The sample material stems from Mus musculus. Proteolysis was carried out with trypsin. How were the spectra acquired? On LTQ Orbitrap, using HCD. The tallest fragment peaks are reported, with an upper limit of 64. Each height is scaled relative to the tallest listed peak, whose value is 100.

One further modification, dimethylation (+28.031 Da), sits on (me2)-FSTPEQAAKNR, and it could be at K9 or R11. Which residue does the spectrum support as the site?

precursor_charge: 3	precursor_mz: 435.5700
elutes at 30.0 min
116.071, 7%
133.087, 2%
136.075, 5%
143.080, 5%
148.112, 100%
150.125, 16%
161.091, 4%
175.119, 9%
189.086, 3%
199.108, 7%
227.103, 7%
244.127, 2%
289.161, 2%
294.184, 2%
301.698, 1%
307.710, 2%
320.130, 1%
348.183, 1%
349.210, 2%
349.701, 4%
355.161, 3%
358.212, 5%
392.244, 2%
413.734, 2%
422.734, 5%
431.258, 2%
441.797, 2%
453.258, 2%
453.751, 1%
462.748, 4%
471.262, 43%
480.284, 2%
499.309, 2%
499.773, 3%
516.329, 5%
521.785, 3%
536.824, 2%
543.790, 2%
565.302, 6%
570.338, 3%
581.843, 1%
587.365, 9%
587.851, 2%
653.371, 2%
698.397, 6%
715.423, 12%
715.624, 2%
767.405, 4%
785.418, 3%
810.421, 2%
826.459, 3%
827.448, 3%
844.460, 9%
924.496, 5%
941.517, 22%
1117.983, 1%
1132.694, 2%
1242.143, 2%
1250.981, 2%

There is a fit between y1 at 175.119 and y2 at 289.161 and K9, and none between y1 at 175.119 and y2 at 289.161 and R11. The site turns out to be K9: (me2)-FSTPEQAAK(me2)NR.

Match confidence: probable, 90%
Ions assigned: 143.080 is int. AA, 148.112 is a1, 161.091 is int. ST-CO, 175.119 is y1, 189.086 is int. ST, 199.108 is int. TP, 227.103 is int. PE, 289.161 is y2, 294.184 is y5²⁺, 349.701 is y6-NH3²⁺, 355.161 is int. PEQ, 358.212 is y6²⁺, 413.734 is y7-H2O²⁺, 422.734 is y7²⁺, 462.748 is y8-NH3²⁺, 471.262 is y8²⁺, 499.773 is b9-H2O²⁺, 516.329 is y4, 521.785 is y9²⁺, 565.302 is y10²⁺, 570.338 is y5-NH3, 587.365 is y5, 698.397 is y6-NH3, 715.423 is y6, 826.459 is y7-H2O, 827.448 is y7-NH3, 844.460 is y7, 924.496 is y8-NH3, 941.517 is y8